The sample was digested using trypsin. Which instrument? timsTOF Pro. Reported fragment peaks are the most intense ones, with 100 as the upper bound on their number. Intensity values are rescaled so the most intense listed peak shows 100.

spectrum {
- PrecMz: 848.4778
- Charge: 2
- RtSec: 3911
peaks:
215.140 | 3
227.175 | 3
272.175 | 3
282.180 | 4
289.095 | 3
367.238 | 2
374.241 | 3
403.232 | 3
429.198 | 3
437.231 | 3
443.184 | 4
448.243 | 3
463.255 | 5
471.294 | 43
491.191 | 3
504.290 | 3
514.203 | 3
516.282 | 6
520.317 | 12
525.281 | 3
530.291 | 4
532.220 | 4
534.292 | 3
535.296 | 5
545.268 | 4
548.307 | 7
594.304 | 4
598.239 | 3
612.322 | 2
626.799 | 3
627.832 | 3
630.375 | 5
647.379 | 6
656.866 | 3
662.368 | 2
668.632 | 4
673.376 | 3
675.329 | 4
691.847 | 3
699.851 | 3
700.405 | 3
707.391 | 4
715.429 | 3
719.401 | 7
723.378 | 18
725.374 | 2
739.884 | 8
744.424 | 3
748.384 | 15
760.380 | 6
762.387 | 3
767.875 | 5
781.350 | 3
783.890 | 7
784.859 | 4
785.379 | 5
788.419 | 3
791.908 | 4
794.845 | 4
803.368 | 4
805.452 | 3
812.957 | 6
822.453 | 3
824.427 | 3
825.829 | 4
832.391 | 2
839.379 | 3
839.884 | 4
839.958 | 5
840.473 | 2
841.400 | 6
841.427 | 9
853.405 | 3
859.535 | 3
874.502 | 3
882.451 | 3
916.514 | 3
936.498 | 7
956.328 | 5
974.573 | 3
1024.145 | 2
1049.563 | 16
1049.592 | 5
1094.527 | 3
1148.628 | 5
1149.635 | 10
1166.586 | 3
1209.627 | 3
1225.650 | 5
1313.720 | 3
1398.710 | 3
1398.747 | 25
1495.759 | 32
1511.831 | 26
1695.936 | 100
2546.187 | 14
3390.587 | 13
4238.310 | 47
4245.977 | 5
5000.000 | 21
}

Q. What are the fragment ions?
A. y3 +NLK at 374.241, y4 +P at 471.294, y6 +HD at 723.378, y7 +V at 822.453, y8 +N at 936.498, y9 +L at 1049.563, y9++ at 525.281, y10 +V at 1148.628, y12 +SY at 1398.747, y13 +L at 1511.831, y14++ +I at 812.957, b5 at 548.307, b6 +V at 647.379, b8 +LN at 874.502, b11 +VHD at 1225.650, y9-H2O++ at 516.282, b4-H2O at 367.238, b5-H2O at 530.291, a5 at 520.317, prec-NH3++ at 839.958, prec at 1695.936, int LSYV at 463.255

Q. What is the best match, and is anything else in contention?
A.
  AILSYVLNVHDPNLK (prob. 0.99)